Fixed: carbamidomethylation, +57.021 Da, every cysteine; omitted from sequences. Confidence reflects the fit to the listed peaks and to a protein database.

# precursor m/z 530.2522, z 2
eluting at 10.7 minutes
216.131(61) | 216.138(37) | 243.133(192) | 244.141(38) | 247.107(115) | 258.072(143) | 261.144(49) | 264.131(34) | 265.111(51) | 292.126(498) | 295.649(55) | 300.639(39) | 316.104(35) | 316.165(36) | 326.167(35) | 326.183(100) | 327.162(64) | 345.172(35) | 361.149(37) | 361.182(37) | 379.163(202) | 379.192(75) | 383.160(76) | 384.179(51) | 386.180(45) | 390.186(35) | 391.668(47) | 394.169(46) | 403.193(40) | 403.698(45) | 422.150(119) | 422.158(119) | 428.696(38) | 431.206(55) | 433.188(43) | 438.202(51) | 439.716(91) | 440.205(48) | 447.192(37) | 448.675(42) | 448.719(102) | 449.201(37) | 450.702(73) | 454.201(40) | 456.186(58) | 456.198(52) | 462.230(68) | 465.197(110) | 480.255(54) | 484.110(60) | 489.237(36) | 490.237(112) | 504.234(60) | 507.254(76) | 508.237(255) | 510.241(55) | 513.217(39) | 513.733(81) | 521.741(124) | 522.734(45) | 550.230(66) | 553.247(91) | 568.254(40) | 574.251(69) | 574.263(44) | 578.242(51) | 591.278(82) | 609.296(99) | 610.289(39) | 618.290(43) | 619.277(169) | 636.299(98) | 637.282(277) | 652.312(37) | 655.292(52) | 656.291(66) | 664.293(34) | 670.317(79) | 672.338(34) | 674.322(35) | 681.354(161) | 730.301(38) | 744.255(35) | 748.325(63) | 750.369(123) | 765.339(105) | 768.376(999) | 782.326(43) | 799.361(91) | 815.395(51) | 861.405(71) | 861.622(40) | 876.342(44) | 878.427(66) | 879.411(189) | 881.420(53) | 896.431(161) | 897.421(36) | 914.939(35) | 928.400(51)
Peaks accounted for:
* 768.376 = y6
* 896.431 = y7
* 448.719 = y7^2+
* 292.126 = b2
* 462.230 = b4
* 591.278 = b5
* 750.369 = y6-H2O
* 878.427 = y7-H2O
* 879.411 = y7-NH3
* 439.716 = y7-H2O^2+
* 440.205 = y7-NH3^2+
* 574.251 = b5-NH3
* 264.131 = a2
* 521.741 = parent-NH3^2+
Proposed sequence: YQAVEYMR, probability 85%
Chemical formula: C47H70N12O14S
Monoisotopic mass: 1058.4855 Da
Explained intensity: 31%
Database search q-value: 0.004
Specificity: one end was not made by the enzyme

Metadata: Digestion was done with trypsin. MS used: timsTOF SCP.